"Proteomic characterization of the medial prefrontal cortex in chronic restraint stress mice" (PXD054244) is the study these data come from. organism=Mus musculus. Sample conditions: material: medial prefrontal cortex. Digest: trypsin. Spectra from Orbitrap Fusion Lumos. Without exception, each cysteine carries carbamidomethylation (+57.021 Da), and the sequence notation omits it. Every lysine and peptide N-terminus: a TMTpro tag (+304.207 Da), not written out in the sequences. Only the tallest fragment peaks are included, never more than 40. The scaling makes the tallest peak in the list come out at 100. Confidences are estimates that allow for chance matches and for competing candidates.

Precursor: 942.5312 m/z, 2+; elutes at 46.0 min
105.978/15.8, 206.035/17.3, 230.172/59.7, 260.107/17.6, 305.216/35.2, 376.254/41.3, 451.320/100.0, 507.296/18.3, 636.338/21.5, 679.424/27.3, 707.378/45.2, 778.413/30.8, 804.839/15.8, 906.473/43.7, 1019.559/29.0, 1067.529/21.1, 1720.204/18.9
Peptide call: AMEAAQLADDLK, 0.99
Modified residues: only the fixed ones
Molecular formula: C69[13C]14H140N16[15N]4O26S
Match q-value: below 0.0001
Protein match: E3 ubiquitin-protein ligase BRE1A (Rnf20, Q5DTM8)
Position in protein: 835-846
Taxon: Mus musculus
Peaks accounted for:
y1: 451.32
b4: 707.38
b6: 906.47
b1: 376.25
intact tag: 305.22
b5: 778.41
b7: 1019.56
b3: 636.34
b2: 507.30